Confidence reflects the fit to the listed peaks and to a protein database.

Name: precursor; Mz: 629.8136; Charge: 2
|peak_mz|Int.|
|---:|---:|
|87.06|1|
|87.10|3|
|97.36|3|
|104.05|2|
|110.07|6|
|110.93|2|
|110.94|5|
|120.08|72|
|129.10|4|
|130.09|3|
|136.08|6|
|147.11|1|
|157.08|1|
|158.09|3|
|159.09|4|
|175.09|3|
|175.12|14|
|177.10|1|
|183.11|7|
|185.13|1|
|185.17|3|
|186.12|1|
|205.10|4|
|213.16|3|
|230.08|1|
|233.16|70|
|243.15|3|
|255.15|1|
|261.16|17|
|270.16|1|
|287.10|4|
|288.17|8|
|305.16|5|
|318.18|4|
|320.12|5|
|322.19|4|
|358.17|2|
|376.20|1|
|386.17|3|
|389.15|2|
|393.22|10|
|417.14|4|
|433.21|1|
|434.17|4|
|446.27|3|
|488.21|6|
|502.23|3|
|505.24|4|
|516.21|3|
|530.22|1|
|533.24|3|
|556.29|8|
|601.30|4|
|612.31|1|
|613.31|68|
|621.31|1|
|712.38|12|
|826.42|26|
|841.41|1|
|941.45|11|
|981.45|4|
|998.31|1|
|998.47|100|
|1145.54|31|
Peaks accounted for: 175.12: y1 +R, 322.19: y2 +F, 393.22: y3 +A, 556.29: y4 +Y, 613.31: y5 +G, 712.38: y6 +V, 826.42: y7 +N, 941.45: y8 +D, 998.47: y9 +G, 1145.54: y10 +F, 261.16: b2 +IF, 318.18: b3 +G, 433.21: b4 +D, 158.09: y1-NH3, 305.16: y2-NH3, 376.20: y3-NH3, 243.15: b2-H2O, 530.22: b5-NH3, 233.16: a2, 177.10: int(FG-CO), 205.10: int(FG), 230.08: int(DN), 287.10: int(GDN), 320.12: int(FGD), 386.17: int(GDNV), 434.17: int(FGDN), 87.06: imm N, 120.08: imm F, 136.08: imm Y
Sequence: IFGDNVGYAFR
P(correct): 99%
Calculated monoisotopic mass: 1257.6142 Da
Precursor mass error: -1.3 ppm
Explained intensity: 82%
Bond coverage: 10 of 10
From protein: Cobaltochelatase subunit CobS (Pden_2189, A1B437)
Position in protein: 278-288
Taxon: Paracoccus denitrificans
Residues whose order the peaks leave open: none

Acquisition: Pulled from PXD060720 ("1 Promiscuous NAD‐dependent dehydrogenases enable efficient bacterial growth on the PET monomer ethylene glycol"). Source organism: Paracoccus denitrificans SD1. Experimental condition: material: cells. Digestion: trypsin. Fragmentation was carried out by HCD, with Orbitrap Exploris 480 as the instrument.